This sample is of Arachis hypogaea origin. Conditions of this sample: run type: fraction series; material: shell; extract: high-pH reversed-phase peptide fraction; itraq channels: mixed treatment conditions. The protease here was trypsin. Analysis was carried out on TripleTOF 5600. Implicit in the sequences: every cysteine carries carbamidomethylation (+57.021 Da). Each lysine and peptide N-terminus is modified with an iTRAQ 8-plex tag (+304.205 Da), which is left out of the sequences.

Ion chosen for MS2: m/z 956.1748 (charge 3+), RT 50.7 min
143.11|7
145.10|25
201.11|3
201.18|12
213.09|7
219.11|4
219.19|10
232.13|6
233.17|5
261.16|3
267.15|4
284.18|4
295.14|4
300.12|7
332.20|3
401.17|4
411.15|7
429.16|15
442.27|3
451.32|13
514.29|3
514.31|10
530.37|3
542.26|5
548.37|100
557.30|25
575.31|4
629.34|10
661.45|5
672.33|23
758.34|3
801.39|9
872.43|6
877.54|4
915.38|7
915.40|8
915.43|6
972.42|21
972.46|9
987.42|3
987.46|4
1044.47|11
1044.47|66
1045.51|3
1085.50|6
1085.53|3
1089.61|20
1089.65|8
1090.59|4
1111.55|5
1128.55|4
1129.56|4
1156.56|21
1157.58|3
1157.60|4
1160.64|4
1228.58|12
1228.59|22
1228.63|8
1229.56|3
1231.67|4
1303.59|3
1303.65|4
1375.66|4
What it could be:
#1 PIDNGADGIAFFIAAPDSEIPK - highly likely
Modifications: only the fixed ones
Molecular formula: C117[13C]14H204N30[15N]2O39
Monoisotopic mass: 2865.5374 Da
Precursor mass error: -12.1 ppm
Backbone bonds with an ion: 9 of 21
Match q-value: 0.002
Fragment ions:
| m/z | ion |
|---|---|
| 548.37 | y2 |
| 1089.61 | y7 |
| 429.16 | int. PDSE |
| 451.32 | y1 |
| 1228.63 | b10 |
| 300.12 | int. PDS |
| 661.45 | y3 |
| 877.54 | y5 |
| 1160.64 | y8 |
| 1231.67 | y9 |
| 1157.60 | b9 |